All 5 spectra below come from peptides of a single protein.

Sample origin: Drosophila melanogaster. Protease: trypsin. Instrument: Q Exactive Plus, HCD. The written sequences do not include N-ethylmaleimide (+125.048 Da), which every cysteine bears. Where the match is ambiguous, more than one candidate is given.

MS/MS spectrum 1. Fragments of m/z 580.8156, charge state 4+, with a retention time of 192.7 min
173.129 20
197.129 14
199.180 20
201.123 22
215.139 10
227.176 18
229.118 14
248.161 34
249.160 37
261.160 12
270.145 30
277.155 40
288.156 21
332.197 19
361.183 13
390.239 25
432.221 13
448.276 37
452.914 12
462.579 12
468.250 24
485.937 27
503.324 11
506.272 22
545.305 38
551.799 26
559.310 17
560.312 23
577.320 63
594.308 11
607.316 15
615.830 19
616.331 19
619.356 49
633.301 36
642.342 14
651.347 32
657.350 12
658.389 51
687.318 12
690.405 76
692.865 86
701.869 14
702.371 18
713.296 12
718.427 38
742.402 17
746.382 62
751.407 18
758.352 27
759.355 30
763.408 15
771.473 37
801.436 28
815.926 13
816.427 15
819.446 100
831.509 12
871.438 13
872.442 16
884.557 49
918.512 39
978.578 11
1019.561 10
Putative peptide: AREFELKLDQATVEIESLTK
Posterior probability: 99%
Lower-ranked matches: none
Ions assigned: int TV-CO 173.13, int LT-H2O 197.13, int TV 201.12, int LT 215.14, int LD 229.12, y2 248.16, y4 448.28, b12+++ 468.25, b9++ 551.80, y5-H2O 559.31, y5 577.32, b10-NH3++ 607.32, b10++ 615.83, b10++ isotope 616.33, b5 633.30, b11-H2O++ 642.34, b11++ 651.35, y6 690.41, b12-H2O++ 692.87, b12++ 701.87, b12++ isotope 702.37, b13-H2O++ 742.40, b6 746.38, b13++ 751.41, y7-H2O 801.44, b14++ 815.93, b14++ isotope 816.43, y7 819.45, y8 918.51, y9 1019.56
Another precursor seems to contribute: YLLLLIAGER, 2+, precursor 580.86. Ions: b2 277.16, y3 361.18, b3 390.24, y4 432.22, b4 503.32, y5 545.31, y6 658.39, y7 771.47, y8 884.56

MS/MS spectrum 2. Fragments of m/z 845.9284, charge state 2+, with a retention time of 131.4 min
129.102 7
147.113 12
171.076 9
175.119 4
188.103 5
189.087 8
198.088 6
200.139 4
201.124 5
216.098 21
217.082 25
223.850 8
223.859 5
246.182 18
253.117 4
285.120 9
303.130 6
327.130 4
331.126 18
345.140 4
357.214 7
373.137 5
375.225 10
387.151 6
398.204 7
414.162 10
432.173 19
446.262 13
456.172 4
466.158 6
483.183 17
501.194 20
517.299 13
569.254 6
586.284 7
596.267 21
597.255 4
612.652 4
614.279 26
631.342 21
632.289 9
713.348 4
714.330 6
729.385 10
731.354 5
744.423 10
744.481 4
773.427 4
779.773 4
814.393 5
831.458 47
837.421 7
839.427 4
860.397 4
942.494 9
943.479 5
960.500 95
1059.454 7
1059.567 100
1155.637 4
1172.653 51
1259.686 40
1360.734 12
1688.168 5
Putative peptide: SENTSLVESLNAAEVK
Posterior probability: 99%
Lower-ranked matches: none
Ions assigned: y1-H2O 129.10, y1 147.11, int NT-CO 188.10, a2 189.09, int NT-H2O 198.09, int SL 201.12, int NT 216.10, b2 217.08, y2 246.18, a3 303.13, int ENT-H2O 327.13, b3 331.13, int ENT 345.14, y3-H2O 357.21, y3 375.23, b4-H2O 414.16, b4 432.17, y4 446.26, b5-H2O 501.19, y5 517.30, b6-H2O 614.28, y6 631.34, b6 632.29, b7-H2O 713.35, b7-NH3 714.33, y14-NH3++ 729.39, b7 731.35, y7 744.42, y8 831.46, precursor-NH3++ 837.42, b8 860.40, y9-H2O 942.49, y9-NH3 943.48, y9 960.50, y10 1059.57, y11-NH3 1155.64, y11 1172.65, y12 1259.69, y13 1360.73

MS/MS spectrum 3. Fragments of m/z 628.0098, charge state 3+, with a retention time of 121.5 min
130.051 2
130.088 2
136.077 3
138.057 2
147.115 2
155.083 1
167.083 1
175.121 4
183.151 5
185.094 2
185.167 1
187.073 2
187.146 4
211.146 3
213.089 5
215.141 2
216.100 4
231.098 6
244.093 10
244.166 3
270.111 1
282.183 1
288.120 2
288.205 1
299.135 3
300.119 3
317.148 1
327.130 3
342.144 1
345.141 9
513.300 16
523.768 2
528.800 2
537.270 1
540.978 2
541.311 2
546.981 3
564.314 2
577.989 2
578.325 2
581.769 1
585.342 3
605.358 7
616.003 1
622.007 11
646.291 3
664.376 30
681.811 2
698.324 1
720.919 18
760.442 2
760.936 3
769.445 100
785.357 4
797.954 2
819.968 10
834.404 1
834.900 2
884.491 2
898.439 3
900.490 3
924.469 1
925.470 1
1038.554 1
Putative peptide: GGETPLASIRPISVQNSR
Posterior probability: 99%
Lower-ranked matches: none
Ions assigned: y1 175.12, int PL-CO 183.15, int GE 187.07, int PL 211.15, int ET-H2O 213.09, a3 216.10, int ET 231.10, b3 244.09, int GET-H2O 270.11, int PLA 282.18, int GET 288.12, a4 317.15, b4-H2O 327.13, b4 345.14, y9++ 528.80, b6-H2O 537.27, y15+++ 546.98, y10++ 585.34, precursor-H2O+++ 622.01, y12++ 664.38, y13++ 720.92, y14-H2O++ 760.44, y14-NH3++ 760.94, y14++ 769.45, y15++ 819.97, y16++ 884.49, y8 900.49

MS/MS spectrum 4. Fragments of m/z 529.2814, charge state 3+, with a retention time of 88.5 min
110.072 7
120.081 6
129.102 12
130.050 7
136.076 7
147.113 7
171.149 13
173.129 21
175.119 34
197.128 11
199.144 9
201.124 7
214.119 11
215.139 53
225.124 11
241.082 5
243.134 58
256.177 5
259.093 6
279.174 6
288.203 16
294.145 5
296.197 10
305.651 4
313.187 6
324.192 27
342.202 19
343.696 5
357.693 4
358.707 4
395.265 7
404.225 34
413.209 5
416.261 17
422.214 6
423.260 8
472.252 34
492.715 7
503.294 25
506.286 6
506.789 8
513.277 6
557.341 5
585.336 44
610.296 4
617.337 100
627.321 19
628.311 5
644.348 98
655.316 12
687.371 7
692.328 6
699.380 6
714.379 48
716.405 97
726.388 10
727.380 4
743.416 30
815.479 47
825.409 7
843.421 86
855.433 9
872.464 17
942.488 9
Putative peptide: VRSELEEVNNQLR
Posterior probability: 99%
Lower-ranked matches: none
Ions assigned: b2-NH3++ 120.08, y1 175.12, int VN 214.12, int EL-CO 215.14, int EL-H2O 225.12, int EE-H2O 241.08, int EL 243.13, b2 256.18, int EE 259.09, y2 288.20, b6++ 357.69, b7-H2O++ 413.21, y3 416.26, b7++ 422.21, b4 472.25, y4-NH3 513.28, a5 557.34, b5 585.34, y5-NH3 627.32, y5 644.35, b6 714.38, y6-NH3 726.39, y6 743.42, b7-H2O 825.41, b7 843.42, y7-NH3 855.43, y7 872.46, b8 942.49

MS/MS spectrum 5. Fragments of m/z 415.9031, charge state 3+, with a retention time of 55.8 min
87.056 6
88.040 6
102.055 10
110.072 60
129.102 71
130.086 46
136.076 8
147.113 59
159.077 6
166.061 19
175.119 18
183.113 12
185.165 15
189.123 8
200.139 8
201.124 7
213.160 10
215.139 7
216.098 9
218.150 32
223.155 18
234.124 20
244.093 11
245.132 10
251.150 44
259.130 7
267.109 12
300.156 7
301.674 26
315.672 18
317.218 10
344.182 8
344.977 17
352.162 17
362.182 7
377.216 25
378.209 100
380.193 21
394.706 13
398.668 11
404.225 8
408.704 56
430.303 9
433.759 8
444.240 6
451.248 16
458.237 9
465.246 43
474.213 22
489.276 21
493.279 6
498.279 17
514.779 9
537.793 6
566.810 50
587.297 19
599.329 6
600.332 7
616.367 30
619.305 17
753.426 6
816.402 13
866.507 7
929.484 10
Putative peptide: LHELHGELVAK
Posterior probability: 99%
Lower-ranked matches: none
Ions assigned: E immonium 102.06, H immonium 110.07, y1-H2O 129.10, y1-NH3 130.09, y1 147.11, int LV-CO 185.17, y2-H2O 200.14, y2-NH3 201.12, int LV 213.16, y2 218.15, a2 223.16, b2 251.15, int HE 267.11, int GEL 300.16, b5++ 315.67, y3 317.22, b6++ 344.18, b3-H2O 362.18, y7++ 377.22, y10+++ 378.21, b3 380.19, b7++ 408.70, y4 430.30, y8++ 433.76, b8++ 465.25, y9-H2O++ 489.28, b4 493.28, y9++ 498.28, b9++ 514.78, y10++ 566.81, y6 616.37, y7 753.43, b7 816.40, y8 866.51, b8 929.48

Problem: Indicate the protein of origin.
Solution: Nucleoprotein TPR (Mgtor, A1Z8P9).